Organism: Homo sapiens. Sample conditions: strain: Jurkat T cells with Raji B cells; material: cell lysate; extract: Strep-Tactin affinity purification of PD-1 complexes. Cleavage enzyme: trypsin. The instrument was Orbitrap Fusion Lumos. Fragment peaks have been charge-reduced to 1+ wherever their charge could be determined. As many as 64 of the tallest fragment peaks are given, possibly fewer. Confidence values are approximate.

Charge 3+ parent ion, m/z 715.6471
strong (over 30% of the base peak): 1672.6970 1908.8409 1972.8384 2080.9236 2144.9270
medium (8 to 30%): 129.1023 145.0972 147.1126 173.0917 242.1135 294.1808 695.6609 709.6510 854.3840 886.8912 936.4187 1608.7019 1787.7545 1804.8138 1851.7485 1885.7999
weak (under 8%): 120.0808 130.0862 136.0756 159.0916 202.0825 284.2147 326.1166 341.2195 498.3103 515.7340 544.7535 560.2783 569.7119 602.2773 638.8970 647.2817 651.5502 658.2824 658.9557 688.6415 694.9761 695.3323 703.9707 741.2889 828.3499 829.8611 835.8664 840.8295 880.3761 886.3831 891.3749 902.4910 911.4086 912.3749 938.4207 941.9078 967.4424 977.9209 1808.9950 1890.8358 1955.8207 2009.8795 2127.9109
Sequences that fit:
#1 ATSNVFAM[+15.9949]FDQSQIQEFK plus a calcium ion in place of two protons (+37.947 Da), site not determined: tentative
Neutral mass: 2143.919 Da
Peak annotations: {"parent": 2144.9270, "y16": 1972.8384, "y16-CH4SO": 1908.8409, "y13": 1672.6970, "y13-CH4SO": 1608.7019, "b16": 1851.7485, "y1-H2O": 129.1023, "a2": 145.0972, "b16-CH4SO": 1787.7545, "y15": 1885.7999, "b2": 173.0917, "y2": 294.1808, "y14²⁺ iso1": 886.8912, "y1": 147.1126, "b3-H2O": 242.1135, "y14-CH4SO²⁺": 854.3840, "y14²⁺": 886.3831, "F immonium": 120.0808, "y16-H2O²⁺": 977.9209, "y16-NH3": 1955.8207, "y17-CH4SO": 2009.8795, "y1-NH3": 130.0862, "y16³⁺": 658.2824}